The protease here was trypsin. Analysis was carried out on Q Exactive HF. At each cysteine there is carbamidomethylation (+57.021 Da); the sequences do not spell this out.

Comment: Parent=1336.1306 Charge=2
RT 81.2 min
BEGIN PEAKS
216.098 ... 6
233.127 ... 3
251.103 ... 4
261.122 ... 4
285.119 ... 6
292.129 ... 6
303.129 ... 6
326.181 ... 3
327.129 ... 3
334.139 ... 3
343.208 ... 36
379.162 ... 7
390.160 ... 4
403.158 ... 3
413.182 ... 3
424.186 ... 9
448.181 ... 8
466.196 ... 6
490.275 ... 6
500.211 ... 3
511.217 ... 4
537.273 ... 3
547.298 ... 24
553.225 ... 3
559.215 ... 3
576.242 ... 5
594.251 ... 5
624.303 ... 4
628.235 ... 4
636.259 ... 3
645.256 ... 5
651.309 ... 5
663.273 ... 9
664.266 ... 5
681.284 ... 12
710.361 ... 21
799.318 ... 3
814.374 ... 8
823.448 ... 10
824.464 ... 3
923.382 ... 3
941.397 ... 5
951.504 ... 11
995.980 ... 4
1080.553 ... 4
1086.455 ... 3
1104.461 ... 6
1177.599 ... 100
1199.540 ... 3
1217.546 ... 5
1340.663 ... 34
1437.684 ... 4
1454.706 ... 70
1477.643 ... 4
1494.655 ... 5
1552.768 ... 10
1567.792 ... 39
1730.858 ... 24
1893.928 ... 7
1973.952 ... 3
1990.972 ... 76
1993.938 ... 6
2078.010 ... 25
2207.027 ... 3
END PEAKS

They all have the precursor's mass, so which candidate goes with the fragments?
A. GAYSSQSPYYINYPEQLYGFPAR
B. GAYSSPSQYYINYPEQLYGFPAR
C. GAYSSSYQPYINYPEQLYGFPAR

A
Matched b and y ions: 25 for A, 20 for B and 20 for C.

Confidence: 99%
Explained peaks:
1177.60	y10
1990.97	y16
1454.71	y12
1567.79	y13
343.21	y3
1340.66	y11
2078.01	y17
1730.86	y14
547.30	y5
710.36	y6
681.28	b7
951.50	y8
823.45	y7
424.19	int PYY
663.27	b7-H2O
448.18	b5-H2O
814.37	int PYYINY
379.16	b4
1893.93	y15
1104.46	b10
285.12	int SSQ-H2O
466.20	b5
303.13	int SSQ
490.28	y4
216.10	int SQ
292.13	b3
1494.66	b13
1217.55	b11
941.40	b9
651.31	int PYYIN
594.25	b6
576.24	b6-H2O
261.12	int PY
1437.68	y12-NH3
1080.55	y9
390.16	int SSQS
251.10	int YS
511.22	int SPYY
995.98	y16 2+
537.27	int PYYI
1086.46	b10-H2O
923.38	b9-H2O
1199.54	b11-H2O
233.13	int PY-CO
1973.95	y16-NH3
326.18	y3-NH3